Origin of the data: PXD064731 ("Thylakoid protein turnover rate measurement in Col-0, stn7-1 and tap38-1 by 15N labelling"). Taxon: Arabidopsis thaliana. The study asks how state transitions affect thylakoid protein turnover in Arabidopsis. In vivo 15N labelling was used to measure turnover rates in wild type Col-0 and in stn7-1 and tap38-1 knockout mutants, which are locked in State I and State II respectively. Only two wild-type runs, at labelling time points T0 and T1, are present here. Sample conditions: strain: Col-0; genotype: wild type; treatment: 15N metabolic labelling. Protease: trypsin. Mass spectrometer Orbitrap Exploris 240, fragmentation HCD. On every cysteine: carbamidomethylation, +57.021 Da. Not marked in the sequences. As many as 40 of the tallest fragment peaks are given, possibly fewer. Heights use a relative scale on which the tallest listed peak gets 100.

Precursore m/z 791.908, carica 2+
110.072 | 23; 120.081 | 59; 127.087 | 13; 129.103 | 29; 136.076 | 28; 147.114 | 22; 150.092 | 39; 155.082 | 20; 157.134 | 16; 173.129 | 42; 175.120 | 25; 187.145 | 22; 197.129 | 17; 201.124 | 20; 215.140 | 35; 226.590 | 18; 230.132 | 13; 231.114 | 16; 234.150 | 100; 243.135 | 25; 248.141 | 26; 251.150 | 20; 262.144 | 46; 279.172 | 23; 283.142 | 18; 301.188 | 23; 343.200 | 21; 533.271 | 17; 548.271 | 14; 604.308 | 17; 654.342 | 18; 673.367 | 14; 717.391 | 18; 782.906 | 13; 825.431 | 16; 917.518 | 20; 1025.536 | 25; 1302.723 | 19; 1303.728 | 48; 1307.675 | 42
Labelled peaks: Imm-F (120.081); y1 (175.120); a2 (248.141); int. PGQ (283.142); y12^2 (654.342); precursor-H2O^2 (782.906); y7 (825.431); y9 (1025.536); y12 (1307.675)
Candidate sequences:
* QFPGQSIDFFGALR - 0.55